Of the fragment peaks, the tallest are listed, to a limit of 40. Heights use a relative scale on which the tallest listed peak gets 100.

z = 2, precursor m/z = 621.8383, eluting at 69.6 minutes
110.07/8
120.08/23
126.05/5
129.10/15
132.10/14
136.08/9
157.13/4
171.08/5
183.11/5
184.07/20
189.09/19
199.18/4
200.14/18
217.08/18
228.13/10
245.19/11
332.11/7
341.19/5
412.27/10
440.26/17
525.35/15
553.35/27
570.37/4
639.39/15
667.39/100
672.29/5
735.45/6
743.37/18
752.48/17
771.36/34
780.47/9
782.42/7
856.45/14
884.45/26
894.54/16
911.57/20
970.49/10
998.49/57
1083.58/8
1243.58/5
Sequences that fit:
1. SEDPRSVINLL - almost certain
Mods: none | Theoretical neutral mass: 1241.6616 Da | Precursor error: +0.4 ppm | Precursor neutral mass: 1241.662 Da | Residues the ladder does not order: S1-E2, P4-S6
Peak identities:
mz,ion
132.10,y1
189.09,a2
217.08,b2
245.19,y2
332.11,b3
341.19,int. PRS
440.26,int. PRSV
553.35,int. PRSVI
667.39,int. PRSVIN
672.29,b6
743.37,a7
771.36,b7
856.45,a8
884.45,b8
894.54,y8-NH3
911.57,y8
970.49,a9
998.49,b9

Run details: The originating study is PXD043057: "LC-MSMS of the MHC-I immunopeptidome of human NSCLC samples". Taxon: Homo sapiens. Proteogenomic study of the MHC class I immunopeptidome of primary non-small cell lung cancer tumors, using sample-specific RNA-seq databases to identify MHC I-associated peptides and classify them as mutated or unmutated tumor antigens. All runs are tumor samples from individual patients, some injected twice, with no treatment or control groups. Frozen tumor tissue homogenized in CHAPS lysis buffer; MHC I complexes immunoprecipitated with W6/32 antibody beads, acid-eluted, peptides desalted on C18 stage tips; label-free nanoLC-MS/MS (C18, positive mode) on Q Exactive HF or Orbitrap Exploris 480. Sample details: material: lung tumor tissue; clinical group: non-small cell lung carcinoma; extract: MHC class I immunoprecipitation (W6/32), eluted peptides. The peptides under study were measured in the absence of a protease digestion step.